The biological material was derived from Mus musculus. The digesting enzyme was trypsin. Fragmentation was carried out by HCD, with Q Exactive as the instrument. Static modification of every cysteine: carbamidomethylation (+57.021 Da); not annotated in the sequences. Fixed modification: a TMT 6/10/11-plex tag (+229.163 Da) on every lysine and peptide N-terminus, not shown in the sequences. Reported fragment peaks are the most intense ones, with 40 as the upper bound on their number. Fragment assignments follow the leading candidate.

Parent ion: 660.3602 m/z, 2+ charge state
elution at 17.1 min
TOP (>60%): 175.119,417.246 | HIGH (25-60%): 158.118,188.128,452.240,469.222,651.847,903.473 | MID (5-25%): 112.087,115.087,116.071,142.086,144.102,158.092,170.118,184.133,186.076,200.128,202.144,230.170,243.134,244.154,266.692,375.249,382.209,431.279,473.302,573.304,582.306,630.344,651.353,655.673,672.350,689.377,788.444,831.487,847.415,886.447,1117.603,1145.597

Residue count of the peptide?
9 residues.

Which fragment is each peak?
112.087 = imm(R-NH3); 158.092 = y_1-NH3; 175.119 = y_1; 230.170 = whole tag; 243.134 = internal LE; 417.246 = y_3; 452.240 = b_6^2; 473.302 = b_2; 573.304 = b_8^2; 651.353 = precursor-H2O^2; 651.847 = precursor-NH3^2; 672.350 = b_4-NH3; 689.377 = b_4; 788.444 = b_5; 847.415 = y_7; 886.447 = b_6-NH3; 903.473 = b_6; 1117.603 = a_8; 1145.597 = b_8

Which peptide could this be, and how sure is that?
SRSEVDLER 0.98

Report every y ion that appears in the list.
y1, y3 and y7.

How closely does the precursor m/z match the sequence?
With a calculated m/z of 660.3595, the error comes to +1.1 ppm.

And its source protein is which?
GMP reductase 1 (Gmpr, Q9DCZ1), residues 26 to 34.

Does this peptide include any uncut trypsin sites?
Count: 1. Location: after R2.